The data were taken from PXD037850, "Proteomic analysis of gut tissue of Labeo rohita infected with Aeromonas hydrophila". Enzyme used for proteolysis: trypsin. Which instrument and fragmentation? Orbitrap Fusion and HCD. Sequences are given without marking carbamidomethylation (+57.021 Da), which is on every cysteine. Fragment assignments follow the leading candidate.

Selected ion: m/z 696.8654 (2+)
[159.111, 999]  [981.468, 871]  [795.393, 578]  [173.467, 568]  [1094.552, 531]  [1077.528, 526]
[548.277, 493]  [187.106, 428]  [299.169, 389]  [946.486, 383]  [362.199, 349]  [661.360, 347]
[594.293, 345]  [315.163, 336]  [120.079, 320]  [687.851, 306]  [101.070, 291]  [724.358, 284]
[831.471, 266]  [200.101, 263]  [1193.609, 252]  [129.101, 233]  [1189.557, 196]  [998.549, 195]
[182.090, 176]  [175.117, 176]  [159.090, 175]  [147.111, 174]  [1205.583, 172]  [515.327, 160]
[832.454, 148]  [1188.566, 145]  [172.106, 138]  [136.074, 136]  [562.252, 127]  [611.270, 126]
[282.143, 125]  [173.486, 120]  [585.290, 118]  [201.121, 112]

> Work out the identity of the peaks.
101.070 -> a1, 136.074 -> Y immonium, 159.090 -> W immonium, 172.106 -> a2, 175.117 -> y1, 182.090 -> b2-H2O, 200.101 -> b2, 282.143 -> b3-NH3, 299.169 -> b3, 611.270 -> y5, 687.851 -> parent-H2O(2+), 724.358 -> y6, 795.393 -> y7, 981.468 -> y8, 1077.528 -> y9-NH3, 1094.552 -> y9, 1193.609 -> y10

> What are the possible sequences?
QAVIWALESGYR
Probability: 0.99
Looks chimeric with: SVQMDGLLWGASK, 2+, precursor 696.35. Ions: 147.111 -> y1, 187.106 -> b2, 315.163 -> b3, 362.199 -> y4, 548.277 -> y5, 661.360 -> y6, 946.486 -> y9, 1205.583 -> y11